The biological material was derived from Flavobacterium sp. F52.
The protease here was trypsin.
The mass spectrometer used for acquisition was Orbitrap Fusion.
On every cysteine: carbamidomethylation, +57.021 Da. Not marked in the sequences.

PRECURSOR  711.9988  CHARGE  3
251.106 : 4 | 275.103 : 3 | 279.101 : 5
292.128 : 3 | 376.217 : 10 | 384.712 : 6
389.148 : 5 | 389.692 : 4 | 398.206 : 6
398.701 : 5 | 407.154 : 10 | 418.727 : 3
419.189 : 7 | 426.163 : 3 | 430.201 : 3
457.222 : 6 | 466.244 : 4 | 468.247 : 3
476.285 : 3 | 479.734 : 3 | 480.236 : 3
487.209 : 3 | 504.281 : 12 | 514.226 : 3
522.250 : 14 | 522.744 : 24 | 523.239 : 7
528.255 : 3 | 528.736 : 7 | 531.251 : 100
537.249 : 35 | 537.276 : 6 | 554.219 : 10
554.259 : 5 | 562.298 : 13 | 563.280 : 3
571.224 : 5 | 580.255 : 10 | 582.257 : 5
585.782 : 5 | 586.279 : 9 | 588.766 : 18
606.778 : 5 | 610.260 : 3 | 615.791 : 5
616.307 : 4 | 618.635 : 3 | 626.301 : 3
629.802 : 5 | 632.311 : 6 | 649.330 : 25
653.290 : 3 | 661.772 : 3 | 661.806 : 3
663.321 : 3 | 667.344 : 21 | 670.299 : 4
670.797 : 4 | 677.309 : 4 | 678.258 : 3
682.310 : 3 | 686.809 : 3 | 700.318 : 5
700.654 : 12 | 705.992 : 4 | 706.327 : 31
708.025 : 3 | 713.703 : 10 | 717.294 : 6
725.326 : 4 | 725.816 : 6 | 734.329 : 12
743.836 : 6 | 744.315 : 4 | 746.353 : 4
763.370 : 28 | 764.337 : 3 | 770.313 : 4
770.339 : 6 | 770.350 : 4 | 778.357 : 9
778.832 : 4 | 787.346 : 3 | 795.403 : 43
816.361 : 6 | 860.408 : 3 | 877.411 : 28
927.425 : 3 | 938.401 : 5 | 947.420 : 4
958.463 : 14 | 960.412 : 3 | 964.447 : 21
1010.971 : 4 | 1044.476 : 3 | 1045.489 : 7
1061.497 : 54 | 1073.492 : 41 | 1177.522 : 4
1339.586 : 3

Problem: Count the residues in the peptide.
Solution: 17 residues.

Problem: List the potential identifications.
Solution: {"LKDFYQYDPSNNSWTQK": "confident"}

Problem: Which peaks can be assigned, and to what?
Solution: 531.25 -> y9²⁺, 1061.50 -> y9, 795.40 -> b6, 1073.49 -> b8, 537.25 -> b8²⁺, 706.33 -> p-NH3³⁺, 763.37 -> y6, 877.41 -> y7, 649.33 -> y5, 522.74 -> y9-NH3²⁺, 964.45 -> y8, 667.34 -> b5, 588.77 -> y10²⁺, 958.46 -> b7, 522.25 -> y9-H2O²⁺, 562.30 -> y4, 504.28 -> b4, 734.33 -> y12²⁺, 376.22 -> y3, 580.26 -> y10-NH3²⁺, 554.22 -> internal DFYQ, 407.15 -> internal QYD, 528.74 -> b8-NH3²⁺, 725.82 -> y12-NH3²⁺, 398.21 -> b6²⁺, 632.31 -> y5-NH3, 938.40 -> y15-NH3²⁺, 585.78 -> b9²⁺, 554.26 -> internal KDFY, 705.99 -> p-H2O³⁺, 677.31 -> b11-H2O²⁺, 725.33 -> y12-H2O²⁺, 389.69 -> b6-NH3²⁺, 670.80 -> y11²⁺ M+1, 947.42 -> y8-NH3, 670.30 -> y11²⁺, 746.35 -> y6-NH3, 476.29 -> a4, 480.24 -> b7²⁺ M+1, 1339.59 -> y11, 1044.48 -> y9-NH3, 292.13 -> internal YQ, 426.16 -> internal DFY, 430.20 -> y7-H2O²⁺, 479.73 -> b7²⁺

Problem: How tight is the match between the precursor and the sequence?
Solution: The deviation from the calculated m/z of 712.0007 is -2.7 ppm.

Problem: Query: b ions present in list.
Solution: b4, b5, b6, b7, b8 and b9.